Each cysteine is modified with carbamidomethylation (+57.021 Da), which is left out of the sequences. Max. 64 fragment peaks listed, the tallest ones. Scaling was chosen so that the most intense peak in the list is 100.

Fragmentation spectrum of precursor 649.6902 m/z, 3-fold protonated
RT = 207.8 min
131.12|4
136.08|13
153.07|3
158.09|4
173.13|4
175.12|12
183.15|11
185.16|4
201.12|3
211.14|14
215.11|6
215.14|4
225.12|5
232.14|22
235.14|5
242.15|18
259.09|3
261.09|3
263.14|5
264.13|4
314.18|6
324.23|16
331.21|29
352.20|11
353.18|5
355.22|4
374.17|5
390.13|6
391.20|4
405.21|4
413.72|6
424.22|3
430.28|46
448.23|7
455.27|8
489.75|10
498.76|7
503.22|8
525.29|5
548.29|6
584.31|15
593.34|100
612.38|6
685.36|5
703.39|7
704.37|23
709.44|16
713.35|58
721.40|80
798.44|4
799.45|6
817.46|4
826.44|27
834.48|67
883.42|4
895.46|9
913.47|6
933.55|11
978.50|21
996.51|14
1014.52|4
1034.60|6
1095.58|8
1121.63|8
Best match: PLLMEEISTVLQYVVGR
Estimated probability: 0.99
Next best: none found
Chemical formula: C88H147N21O26S
Monoisotopic mass: 1946.0547 Da
Observed mass: 1946.049 Da
Order taken from the database: P1-L2
Fragment matches: 175.12: y1, 232.14: y2, 331.21: y3, 430.28: y4, 593.34: y5, 721.40: y6, 834.48: y7, 933.55: y8, 1034.60: y9, 1121.63: y10, 211.14: b2, 324.23: b3, 455.27: b4, 584.31: b5, 713.35: b6, 826.44: b7, 913.47: b8, 1014.52: b9, 158.09: y1-NH3, 215.11: y2-NH3, 314.18: y3-NH3, 704.37: y6-NH3, 817.46: y7-NH3, 895.46: b8-H2O, 996.51: b9-H2O, 1095.58: b10-H2O, 183.15: a2, 685.36: a6, 798.44: a7, 173.13: internal IS-CO, 201.12: internal IS, 235.14: internal YV-CO, 242.15: internal LQ, 259.09: internal EE, 261.09: internal ME, 263.14: internal YV, 374.17: internal LME, 390.13: internal MEE, 391.20: internal QYV, 405.21: internal LQY, 503.22: internal LMEE, 136.08: immonium Y

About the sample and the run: The origin of the sample is Homo sapiens. Recorded for this sample: run type: fraction series; strain: HEK293; material: cells; dose: 250 µg peptide; fraction: 03. Peptides were generated by digestion with trypsin. The peptide ions were fragmented by HCD.